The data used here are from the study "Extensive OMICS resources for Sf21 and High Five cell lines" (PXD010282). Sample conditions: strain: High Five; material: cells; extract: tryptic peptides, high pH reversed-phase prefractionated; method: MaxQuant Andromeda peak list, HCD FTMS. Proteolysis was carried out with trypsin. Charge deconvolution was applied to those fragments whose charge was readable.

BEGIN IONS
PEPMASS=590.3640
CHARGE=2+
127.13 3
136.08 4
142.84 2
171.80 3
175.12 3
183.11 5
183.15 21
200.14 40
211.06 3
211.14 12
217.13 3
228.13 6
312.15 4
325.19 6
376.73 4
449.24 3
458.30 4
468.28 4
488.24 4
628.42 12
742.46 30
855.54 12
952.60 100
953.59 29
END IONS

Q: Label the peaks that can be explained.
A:
y1 175.12
internal-LP-CO 183.15
a2 200.14
internal-LP 211.14
b2 228.13
b3 325.19
y9-NH3++ 468.28
y6 628.42
y7 742.46
y8 855.54
y9 952.60

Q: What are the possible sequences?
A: NLPLNGIIGLR, 99%

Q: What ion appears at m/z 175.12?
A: The peak at m/z 175.12 belongs to y1, i.e. the last residue (R), charge 1+.

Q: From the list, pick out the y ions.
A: y1, y6, y7, y8 and y9.

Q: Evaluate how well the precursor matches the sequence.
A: The calculated m/z comes out at 590.3640, for an error of -0.1 ppm.

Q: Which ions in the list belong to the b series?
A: b2 and b3.